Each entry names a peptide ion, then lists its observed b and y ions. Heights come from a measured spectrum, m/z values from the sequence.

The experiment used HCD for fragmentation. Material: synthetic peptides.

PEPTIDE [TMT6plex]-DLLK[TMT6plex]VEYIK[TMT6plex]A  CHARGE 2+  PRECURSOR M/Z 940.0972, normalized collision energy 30
345.20   240 [b1]
447.31   260 [y2]
458.28   120 [b2]
560.40   90 [y3]
571.37   100 [b3]
654.92   90 [y7++]
660.40   60 [b7++]
711.46   30 [y8++]
716.94   100 [b8++]
723.46   200 [y4]
768.00   999 [y9++]
852.50   180 [y5]
895.57   679 [b9++]
928.62   170 [b4]
951.57   190 [y6]
1027.69   90 [b5]
1156.73   120 [b6]
1308.83   70 [y7]
1319.80   100 [b7]
1421.91   40 [y8]
1432.88   100 [b8]
1535.00   40 [y9]

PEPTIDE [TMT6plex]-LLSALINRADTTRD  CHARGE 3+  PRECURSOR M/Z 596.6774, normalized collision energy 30
134.04   51 [y1]
290.15   25 [y2]
343.25   190 [b1]
391.19   38 [y3]
417.71   13 [y7++]
456.34   89 [b2]
474.73   38 [y8++]
492.24   734 [y4]
555.86   164 [b8++]
587.81   25 [y10++]
607.27   126 [y5]
614.41   405 [b4]
648.90   999 [b10++]
666.85   89 [y12++]
678.31   177 [y6]
699.42   76 [b11++]
723.39   114 [y13++]
727.49   379 [b5]
749.94   89 [b12++]
840.58   51 [b6]

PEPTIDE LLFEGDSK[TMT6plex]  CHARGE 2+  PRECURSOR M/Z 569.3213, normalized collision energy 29
227.18   509 [b2]
374.24   120 [b3]
376.28   220 [y1]
456.24   350 [y6++]
463.31   380 [y2]
503.29   40 [b4]
512.78   40 [y7++]
578.33   190 [y3]
635.36   999 [y4]
764.40   629 [y5]
911.47   519 [y6]

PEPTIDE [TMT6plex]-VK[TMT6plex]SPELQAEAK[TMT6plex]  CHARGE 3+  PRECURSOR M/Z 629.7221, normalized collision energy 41
329.24   180 [b1]
343.75   110 [b2++]
376.28   400 [y1]
387.27   180 [b3++]
435.79   20 [b4++]
447.31   460 [y2]
500.32   999 [b5++]
556.86   260 [b6++]
576.36   310 [y3]
620.89   400 [b7++]
647.39   470 [y4]
656.41   110 [b8++]
686.50   100 [b2]
720.93   90 [b9++]
756.45   30 [b10++]
773.53   80 [b3]
775.45   170 [y5]
779.96   90 [y10++]
888.54   90 [y6]
999.62   160 [b5]
1112.71   80 [b6]
1114.63   130 [y8]
1201.66   70 [y9]
1240.77   30 [b7]
1440.85   20 [b9]

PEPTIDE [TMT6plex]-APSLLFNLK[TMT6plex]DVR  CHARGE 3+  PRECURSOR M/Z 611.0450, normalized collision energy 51
175.12   589 [y1]
274.19   999 [y2]
301.21   440 [b1]
389.21   40 [y3]
398.26   50 [b2]
485.29   360 [b3]
598.38   290 [b4]
711.46   120 [b5]
858.53   20 [b6]
859.56   20 [y5]
972.57   20 [b7]
973.60   40 [y6]
1120.67   30 [y7]
1233.75   10 [y8]

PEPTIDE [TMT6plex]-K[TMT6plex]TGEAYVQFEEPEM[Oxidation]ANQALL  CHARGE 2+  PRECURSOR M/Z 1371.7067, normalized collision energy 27
245.19   10 [y2]
444.28   40 [y4]
558.32   40 [y5]
587.43   160 [b1]
629.36   20 [y6]
688.48   40 [b2]
745.50   20 [b3]
776.40   50 [y7]
806.44   60 [b10++]
870.96   280 [b11++]
874.54   160 [b4]
919.49   40 [b12++]
945.58   140 [b5]
984.01   170 [b13++]
1002.49   619 [y9]
1057.53   220 [b14++]
1093.05   210 [b15++]
1108.64   220 [b6]
1131.54   80 [y10]
1150.07   290 [b16++]
1207.71   460 [b7]
1214.10   689 [b17++]
1249.62   999 [b18++]
1306.16   779 [b19++]
1335.77   370 [b8]
1407.65   60 [y12]
1482.84   120 [b9]
1535.70   20 [y13]
1611.88   160 [b10]
1740.92   320 [b11]

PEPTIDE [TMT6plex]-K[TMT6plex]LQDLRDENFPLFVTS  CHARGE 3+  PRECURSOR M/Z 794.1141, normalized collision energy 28
207.10   440 [y2]
306.17   80 [y3]
453.23   40 [y4]
472.30   120 [b4++]
663.37   80 [y6]
664.41   120 [b7++]
785.95   80 [b9++]
859.49   400 [b10++]
908.01   40 [b11++]
943.60   80 [b4]
964.55   839 [b12++]
1038.09   999 [b13++]
1087.62   639 [b14++]